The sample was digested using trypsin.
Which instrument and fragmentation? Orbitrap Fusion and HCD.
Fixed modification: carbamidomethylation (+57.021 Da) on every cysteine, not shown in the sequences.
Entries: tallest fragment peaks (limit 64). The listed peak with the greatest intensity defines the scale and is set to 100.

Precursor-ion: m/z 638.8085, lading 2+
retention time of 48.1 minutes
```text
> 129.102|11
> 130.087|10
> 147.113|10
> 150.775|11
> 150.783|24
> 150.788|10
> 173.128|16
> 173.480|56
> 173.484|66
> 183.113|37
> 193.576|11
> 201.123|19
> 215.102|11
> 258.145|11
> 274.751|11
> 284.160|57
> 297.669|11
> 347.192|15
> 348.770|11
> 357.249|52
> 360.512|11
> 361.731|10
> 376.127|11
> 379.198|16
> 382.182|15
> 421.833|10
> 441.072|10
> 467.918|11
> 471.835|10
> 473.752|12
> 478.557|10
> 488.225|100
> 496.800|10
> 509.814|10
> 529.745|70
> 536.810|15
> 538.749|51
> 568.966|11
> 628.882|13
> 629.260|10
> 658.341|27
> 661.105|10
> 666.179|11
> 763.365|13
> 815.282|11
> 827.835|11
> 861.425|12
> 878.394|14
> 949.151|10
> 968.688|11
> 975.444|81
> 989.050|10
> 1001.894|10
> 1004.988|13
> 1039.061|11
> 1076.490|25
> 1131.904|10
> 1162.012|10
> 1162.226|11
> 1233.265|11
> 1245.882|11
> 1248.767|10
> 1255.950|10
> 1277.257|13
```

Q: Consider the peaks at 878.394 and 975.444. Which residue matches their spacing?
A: The gap equals 97.050 and corresponds to proline (P), which has a residue mass of 97.053.

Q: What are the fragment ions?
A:
147.11,y1 +K
347.19,y3 +AE
763.37,y7
382.18,y7^2+
878.39,y8 +D
975.44,y9 +P
488.23,y9^2+
1076.49,y10 +T
538.75,y10^2+
201.12,b2 +VT
129.10,y1-H2O
130.09,y1-NH3
258.15,y2-H2O
529.75,y10-H2O^2+
183.11,b2-H2O
284.16,b3-H2O
173.13,a2
629.26,internal PDDMAV

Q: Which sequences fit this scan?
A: VTTPDDMAVAEK
Confidence in the match: 99%

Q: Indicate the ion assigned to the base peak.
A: The signal at m/z 488.225 is annotated y9^2+: the last 9 residues (PDDMAVAEK), charge 2+.

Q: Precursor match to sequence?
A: Calc. m/z 638.8081, error +0.6 ppm.

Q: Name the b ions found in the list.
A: b2.